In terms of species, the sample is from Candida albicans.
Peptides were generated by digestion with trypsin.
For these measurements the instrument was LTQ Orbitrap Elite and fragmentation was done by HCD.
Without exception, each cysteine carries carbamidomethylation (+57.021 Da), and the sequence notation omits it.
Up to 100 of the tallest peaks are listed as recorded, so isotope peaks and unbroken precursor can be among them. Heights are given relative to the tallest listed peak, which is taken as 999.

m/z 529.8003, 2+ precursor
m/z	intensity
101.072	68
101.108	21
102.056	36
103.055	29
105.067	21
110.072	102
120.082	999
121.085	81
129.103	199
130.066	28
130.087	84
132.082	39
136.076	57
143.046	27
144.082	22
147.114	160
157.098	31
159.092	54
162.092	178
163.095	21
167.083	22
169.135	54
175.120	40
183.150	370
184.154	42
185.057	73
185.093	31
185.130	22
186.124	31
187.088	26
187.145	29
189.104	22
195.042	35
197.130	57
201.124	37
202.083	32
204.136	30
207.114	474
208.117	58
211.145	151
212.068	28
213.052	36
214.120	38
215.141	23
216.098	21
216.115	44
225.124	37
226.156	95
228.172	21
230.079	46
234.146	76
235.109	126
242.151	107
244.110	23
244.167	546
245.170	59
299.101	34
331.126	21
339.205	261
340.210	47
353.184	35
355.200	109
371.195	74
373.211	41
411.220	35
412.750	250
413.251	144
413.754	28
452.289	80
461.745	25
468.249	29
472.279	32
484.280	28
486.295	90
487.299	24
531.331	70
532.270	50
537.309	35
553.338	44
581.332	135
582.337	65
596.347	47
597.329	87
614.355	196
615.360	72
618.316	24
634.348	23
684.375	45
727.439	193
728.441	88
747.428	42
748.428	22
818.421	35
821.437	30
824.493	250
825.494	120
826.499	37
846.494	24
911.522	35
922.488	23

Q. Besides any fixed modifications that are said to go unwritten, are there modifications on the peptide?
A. No, none.

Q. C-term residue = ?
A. K, that is, lysine.

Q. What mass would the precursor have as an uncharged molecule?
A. Applying (m/z − 1.00728) × 2 yields 1057.586 Da.

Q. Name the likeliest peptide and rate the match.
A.
1) FSPLQLEPK 99%

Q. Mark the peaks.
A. 147.114 -> y1 | 244.167 -> y2 | 373.211 -> y3 | 486.295 -> y4 | 614.355 -> y5 | 727.439 -> y6 | 824.493 -> y7 | 412.750 -> y7 2+ | 911.522 -> y8 | 235.109 -> b2 | 129.103 -> y1-H2O | 130.087 -> y1-NH3 | 226.156 -> y2-H2O | 355.200 -> y3-H2O | 596.347 -> y5-H2O | 597.329 -> y5-NH3 | 207.114 -> a2 | 157.098 -> SP-CO internal | 167.083 -> SP-H2O internal | 183.150 -> PL-CO internal | 185.093 -> SP internal | 211.145 -> PL internal | 242.151 -> LQ internal | 339.205 -> PLQ internal | 353.184 -> QLE-H2O internal | 371.195 -> QLE internal | 452.289 -> PLQL internal | 468.249 -> QLEP internal | 484.280 -> LQLE internal | 581.332 -> PLQLE internal | 101.072 -> Imm-Q | 101.108 -> Imm-K | 102.056 -> Imm-E | 120.082 -> Imm-F | 121.085 -> Imm-F 13C | 184.154 -> PL-CO internal 13C | 208.117 -> a2 13C | 245.170 -> y2 13C | 340.210 -> PLQ internal 13C | 413.251 -> y7 2+ 13C | 413.754 -> y7 2+ 13C2 | 487.299 -> y4 13C | 582.337 -> PLQLE internal 13C | 615.360 -> y5 13C | 728.441 -> y6 13C | 825.494 -> y7 13C | 826.499 -> y7 13C2

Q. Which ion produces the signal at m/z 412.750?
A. m/z: 412.750 | Ion: y7 2+ | Description: the last 7 residues (PLQLEPK), charge 2+

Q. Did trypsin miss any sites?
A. Missed cleavages: none.

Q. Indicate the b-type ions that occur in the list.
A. b2.

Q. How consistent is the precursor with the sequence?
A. Since the calculated m/z is 529.7977, the error works out to +5.0 ppm.